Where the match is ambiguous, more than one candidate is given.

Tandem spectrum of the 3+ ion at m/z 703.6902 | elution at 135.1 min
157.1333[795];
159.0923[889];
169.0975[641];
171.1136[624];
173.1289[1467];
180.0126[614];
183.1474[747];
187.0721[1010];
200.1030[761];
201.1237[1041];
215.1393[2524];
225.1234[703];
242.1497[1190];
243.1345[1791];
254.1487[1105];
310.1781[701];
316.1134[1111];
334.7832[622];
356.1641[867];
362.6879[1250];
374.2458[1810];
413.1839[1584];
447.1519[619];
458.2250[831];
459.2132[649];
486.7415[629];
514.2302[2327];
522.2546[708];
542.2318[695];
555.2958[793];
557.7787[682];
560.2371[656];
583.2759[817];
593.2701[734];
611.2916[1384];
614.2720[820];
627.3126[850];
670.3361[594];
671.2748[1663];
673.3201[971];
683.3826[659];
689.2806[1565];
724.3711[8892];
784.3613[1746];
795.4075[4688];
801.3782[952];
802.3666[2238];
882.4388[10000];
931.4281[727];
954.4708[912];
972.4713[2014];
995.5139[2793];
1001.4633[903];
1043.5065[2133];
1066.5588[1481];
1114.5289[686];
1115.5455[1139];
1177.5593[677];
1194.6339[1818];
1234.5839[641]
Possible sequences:
- ELMGEEILGAALSAPLTCYK, high, 99%
Modifications: none | Theoretical neutral mass: 2108.0534 Da | Mass error: -2.2 ppm | Intensity explained: 75% | Bonds covered: 15 of 19 | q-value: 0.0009 | Residues the ladder does not order: E1-L2, M3-E5, Y19-K20
Assignments: 310.1781 y2, 413.1839 y3, 514.2302 y4, 627.3126 y5, 724.3711 y6, 362.6879 y6^2, 795.4075 y7, 882.4388 y8, 995.5139 y9, 1066.5588 y10, 1194.6339 y12, 243.1345 b2, 560.2371 b5, 689.2806 b6, 802.3666 b7, 972.4713 b9, 1043.5065 b10, 1114.5289 b11, 225.1234 b2-H2O, 356.1641 b3-H2O, 542.2318 b5-H2O, 671.2748 b6-H2O, 784.3613 b7-H2O, 954.4708 b9-H2O, 215.1393 a2, 169.0975 internal AP, 171.1136 internal LG, 173.1289 internal LS-CO, 187.0721 internal GE, 200.1030 internal GAA, 201.1237 internal LS, 242.1497 internal LGA, 316.1134 internal GEE, 447.1519 internal MGEE

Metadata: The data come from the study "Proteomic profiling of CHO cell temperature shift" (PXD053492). The sample is from Cricetulus griseus. Recorded for this sample: strain: CHO-K1 (monoclonal antibody producing); material: cells; medium: SFM-II; treatment: 37 °C (no shift). The protease here was trypsin. The measurements used Orbitrap Eclipse as the mass spectrometer and HCD for fragmentation.